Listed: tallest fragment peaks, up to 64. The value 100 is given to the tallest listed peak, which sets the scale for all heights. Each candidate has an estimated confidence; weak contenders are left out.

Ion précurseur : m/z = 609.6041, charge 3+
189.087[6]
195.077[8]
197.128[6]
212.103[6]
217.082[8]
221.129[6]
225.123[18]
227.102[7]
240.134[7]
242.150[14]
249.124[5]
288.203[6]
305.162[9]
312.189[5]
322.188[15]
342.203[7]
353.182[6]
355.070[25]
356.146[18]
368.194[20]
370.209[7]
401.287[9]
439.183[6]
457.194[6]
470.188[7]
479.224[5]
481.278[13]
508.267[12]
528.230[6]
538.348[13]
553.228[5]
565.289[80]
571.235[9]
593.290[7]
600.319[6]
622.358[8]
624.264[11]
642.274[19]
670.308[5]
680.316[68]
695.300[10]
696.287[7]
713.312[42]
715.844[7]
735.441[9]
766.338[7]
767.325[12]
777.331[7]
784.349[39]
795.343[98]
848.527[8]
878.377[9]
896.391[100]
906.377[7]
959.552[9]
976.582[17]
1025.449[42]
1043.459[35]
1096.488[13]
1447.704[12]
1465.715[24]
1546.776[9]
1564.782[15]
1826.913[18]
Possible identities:
* NPEETAAAFTDDGWFR | 99%
Modified residues: none; Molecular formula: C81H111N21O28; Calculated monoisotopic mass: 1825.7907 Da; Error: -0.1 ppm; Bond coverage: 12 of 15; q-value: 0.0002; Measured neutral mass: 1825.790 Da
Peak identities:
896.391 → y7
795.343 → y6
565.289 → y4
680.316 → y5
1025.449 → y8-H2O
713.312 → b7
784.349 → b8
1043.459 → y8
642.274 → b6
356.146 → int PEE
322.188 → y2
1096.488 → y9-H2O
767.325 → b8-NH3
508.267 → y3
624.264 → b6-H2O
695.300 → b7-H2O
571.235 → b5
878.377 → y7-H2O
305.162 → y2-NH3
195.077 → b2-NH3
217.082 → int TD
227.102 → int PE
696.287 → b7-NH3
470.188 → b4
777.331 → y6-H2O
766.338 → b8-H2O
221.129 → int FT-CO
457.194 → int PEET
528.230 → int PEETA
212.103 → b2
189.087 → int TD-CO
670.308 → y12-H2O(2+)
249.124 → int FT
553.228 → b5-H2O

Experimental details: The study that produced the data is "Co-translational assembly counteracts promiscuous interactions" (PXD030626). organism=Saccharomyces cerevisiae. Conditions of this sample: material: affinity pull-down eluate. Proteins were subjected to digestion with trypsin. Spectra were acquired on Orbitrap Fusion Lumos. Charge deconvolution was applied to those fragments whose charge was readable.